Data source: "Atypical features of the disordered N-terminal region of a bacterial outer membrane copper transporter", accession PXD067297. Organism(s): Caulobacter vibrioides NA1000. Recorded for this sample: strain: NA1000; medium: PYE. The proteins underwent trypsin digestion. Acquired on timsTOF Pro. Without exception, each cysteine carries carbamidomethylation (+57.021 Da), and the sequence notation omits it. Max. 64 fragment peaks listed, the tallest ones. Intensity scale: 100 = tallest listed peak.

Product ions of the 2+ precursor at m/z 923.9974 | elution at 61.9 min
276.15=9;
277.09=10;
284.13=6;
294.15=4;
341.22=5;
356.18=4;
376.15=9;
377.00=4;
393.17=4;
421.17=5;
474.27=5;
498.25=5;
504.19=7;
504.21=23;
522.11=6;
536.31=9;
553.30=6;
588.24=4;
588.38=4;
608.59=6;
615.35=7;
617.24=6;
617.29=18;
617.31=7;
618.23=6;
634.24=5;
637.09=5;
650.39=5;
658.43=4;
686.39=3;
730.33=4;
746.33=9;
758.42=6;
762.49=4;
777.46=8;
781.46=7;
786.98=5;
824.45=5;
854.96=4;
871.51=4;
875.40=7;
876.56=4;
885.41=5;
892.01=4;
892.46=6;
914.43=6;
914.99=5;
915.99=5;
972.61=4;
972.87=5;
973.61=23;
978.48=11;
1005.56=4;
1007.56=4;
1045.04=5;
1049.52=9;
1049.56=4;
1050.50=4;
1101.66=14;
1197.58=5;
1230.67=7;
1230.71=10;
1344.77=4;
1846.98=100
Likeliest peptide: M(ox)EVQLEEPLILLFEK (secure)
Mods: oxidation on M1; Molecular formula: C85H139N17O26S; Theoretical neutral mass: 1845.9798 Da; Mass error: +0.2 ppm; Explained intensity: 45%; Taxon: Caulobacter vibrioides; Neutral mass: 1845.980 Da
Explained peaks: [(276.15, "y2"), (536.31, "y4"), (762.49, "y6"), (972.61, "y8"), (1101.66, "y9"), (1230.71, "y10"), (277.09, "b2"), (376.15, "b3"), (504.21, "b4"), (617.29, "b5"), (746.33, "b6"), (553.30, "b5-CH4SO"), (914.99, "precursor-H2O++"), (1846.98, "precursor")]